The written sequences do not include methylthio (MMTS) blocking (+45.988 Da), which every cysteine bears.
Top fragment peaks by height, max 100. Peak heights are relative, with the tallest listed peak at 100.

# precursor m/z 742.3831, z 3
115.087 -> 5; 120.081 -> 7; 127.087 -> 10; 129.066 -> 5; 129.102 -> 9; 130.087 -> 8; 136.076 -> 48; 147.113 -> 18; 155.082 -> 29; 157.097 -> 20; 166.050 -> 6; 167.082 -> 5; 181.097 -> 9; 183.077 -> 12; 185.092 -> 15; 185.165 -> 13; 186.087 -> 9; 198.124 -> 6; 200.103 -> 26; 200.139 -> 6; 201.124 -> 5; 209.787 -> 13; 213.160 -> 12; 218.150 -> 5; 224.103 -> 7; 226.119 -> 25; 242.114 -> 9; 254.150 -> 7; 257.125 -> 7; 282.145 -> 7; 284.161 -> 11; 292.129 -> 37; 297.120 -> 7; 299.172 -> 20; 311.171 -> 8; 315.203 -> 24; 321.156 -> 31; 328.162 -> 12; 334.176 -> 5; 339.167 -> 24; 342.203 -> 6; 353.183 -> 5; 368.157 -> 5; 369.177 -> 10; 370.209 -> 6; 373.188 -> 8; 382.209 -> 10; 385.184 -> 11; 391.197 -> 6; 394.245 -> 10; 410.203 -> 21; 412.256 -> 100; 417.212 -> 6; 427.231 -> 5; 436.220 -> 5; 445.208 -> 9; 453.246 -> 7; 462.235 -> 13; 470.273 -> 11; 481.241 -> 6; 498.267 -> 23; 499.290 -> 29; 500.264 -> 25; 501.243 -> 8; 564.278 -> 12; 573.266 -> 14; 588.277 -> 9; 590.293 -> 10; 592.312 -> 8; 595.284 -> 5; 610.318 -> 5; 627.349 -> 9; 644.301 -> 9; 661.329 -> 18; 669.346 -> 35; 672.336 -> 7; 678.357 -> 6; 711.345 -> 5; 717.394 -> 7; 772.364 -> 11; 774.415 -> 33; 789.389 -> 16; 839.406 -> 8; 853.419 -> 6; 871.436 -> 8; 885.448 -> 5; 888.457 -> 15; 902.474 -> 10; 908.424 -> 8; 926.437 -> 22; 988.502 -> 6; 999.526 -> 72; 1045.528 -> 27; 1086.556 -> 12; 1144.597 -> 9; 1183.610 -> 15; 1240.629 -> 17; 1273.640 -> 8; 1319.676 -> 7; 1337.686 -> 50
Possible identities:
* AQQGLYQVPGPSPQFQSPPAK (confidence 99%)
Modified residues: none; Chemical formula: C101H153N27O30; Calculated monoisotopic mass: 2224.1277 Da; Precursor error: -0.1 ppm; Share of listed intensity explained: 78%; Bonds covered: 19 of 20; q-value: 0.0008; Source protein: Breast cancer anti-estrogen resistance protein 1 (BCAR1, P56945); Location: 123-143; Observed mass: 2224.127 Da
Marked peaks:
- 120.081: immonium F
- 127.087: int PG-CO
- 129.102: y(1)-H2O
- 130.087: y(1)-NH3
- 136.076: immonium Y
- 147.113: y(1)
- 155.082: int PG
- 157.097: int PS-CO
- 167.082: int PS-H2O
- 183.077: b(2)-NH3
- 185.092: int PS
- 186.087: int QG
- 198.124: int PQ-CO
- 200.103: b(2)
- 200.139: y(2)-H2O
- 201.124: y(2)-NH3
- 218.150: y(2)
- 224.103: int GPS-H2O
- 226.119: int PQ
- 242.114: int GPS
- 254.150: int VPG
- 257.125: int QQ
- 282.145: int PSP
- 292.129: int YQ
- 299.172: int QGL
- 315.203: y(3)
- 328.162: b(3)
- 334.176: int GLY
- 339.167: int PGPS
- 353.183: int SPPA
- 368.157: b(4)-NH3
- 373.188: int PQF
- 382.209: int QVPG
- 385.184: b(4)
- 391.197: int YQV
- 394.245: y(4)-H2O
- 410.203: int PSPQ
- 412.256: y(4)
- 427.231: int QQGL
- 436.220: int PGPSP
- 462.235: int QGLY
- 470.273: a(5)
- 481.241: b(5)-NH3
- 498.267: b(5)
- 499.290: y(5)
- 500.264: y(9)++
- 501.243: int PQFQ
- 564.278: int PGPSPQ
- 588.277: int PQFQS
- 592.312: y(11)++
- 610.318: y(6)-NH3
- 627.349: y(6)
- 644.301: b(6)-NH3
- 661.329: b(6)
- 669.346: y(13)++
- 772.364: b(7)-NH3
- 774.415: y(7)
- 789.389: b(7)
- 871.436: b(8)-NH3
- 885.448: y(8)-NH3
- 888.457: b(8)
- 902.474: y(8)
- 999.526: y(9)
- 1086.556: y(10)
- 1183.610: y(11)
- 1240.629: y(12)
- 1319.676: y(13)-H2O
- 1337.686: y(13)

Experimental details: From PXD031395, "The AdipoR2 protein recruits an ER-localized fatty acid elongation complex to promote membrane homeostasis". Species listed for the study: Caenorhabditis elegans and Homo sapiens. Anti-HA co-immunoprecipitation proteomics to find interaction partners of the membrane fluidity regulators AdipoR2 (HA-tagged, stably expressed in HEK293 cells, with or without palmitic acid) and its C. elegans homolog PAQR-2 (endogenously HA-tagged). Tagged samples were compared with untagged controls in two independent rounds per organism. Sample conditions: strain: HEK293; material: cells; extract: anti-HA immunoprecipitate; method: Q Exactive HF, HCD. Digestion enzyme: trypsin. Note that fragmentation was by HCD.